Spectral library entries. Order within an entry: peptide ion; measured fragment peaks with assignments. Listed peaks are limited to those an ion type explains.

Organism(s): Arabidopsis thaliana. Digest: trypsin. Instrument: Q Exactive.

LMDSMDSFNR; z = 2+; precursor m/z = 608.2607
86.0970(100) [Imm-L/I]
104.0532(21) [Imm-M]
120.0805(13) [Imm-F]
175.1189(29) [y1]
217.1369(76) [a2]
245.1306(12) [b2]
247.0746(4) [internal MD]
272.1351(3) [y2-NH3]
289.1615(1) [y2]
334.1045(3) [internal MDS]
523.2606(57) [y4]
638.2872(19) [y5]
769.3247(16) [y6]
856.3553(38) [y7]
953.3683(2) [y8-H2O]
971.3853(73) [y8]
1102.4301(18) [y9]
Confidence: firm, 99%

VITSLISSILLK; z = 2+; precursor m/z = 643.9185
129.1024(7) [y1-H2O]
130.0863(4) [y1-NH3]
147.1125(13) [y1]
171.0762(2) [internal TS-H2O]
173.1283(1) [internal SL-CO]
185.1646(100) [a2]
189.0862(2) [internal TS]
199.1808(2) [internal LI-CO]
201.1244(2) [internal SL]
213.1594(37) [b2]
215.1398(5) [internal IT]
227.1732(1) [internal LI]
260.1964(9) [y2]
270.1460(3) [internal ISS-H2O]
284.1603(16) [internal ITS-H2O]
288.1544(4) [internal ISS]
296.1976(5) [b3-H2O]
302.1706(7) [internal ITS]
314.2079(7) [b3]
373.2813(10) [y3]
383.2289(16) [b4-H2O]
401.2374(9) [b4]
415.2511(5) [internal ITSL]
496.3114(5) [b5-H2O]
514.3217(7) [b5]
573.3975(7) [y5]
660.4309(21) [y6]
773.5132(19) [y7]
886.5839(5) [y8]
973.6224(9) [y9]
1074.6680(21) [y10]
Confidence: firm, 99%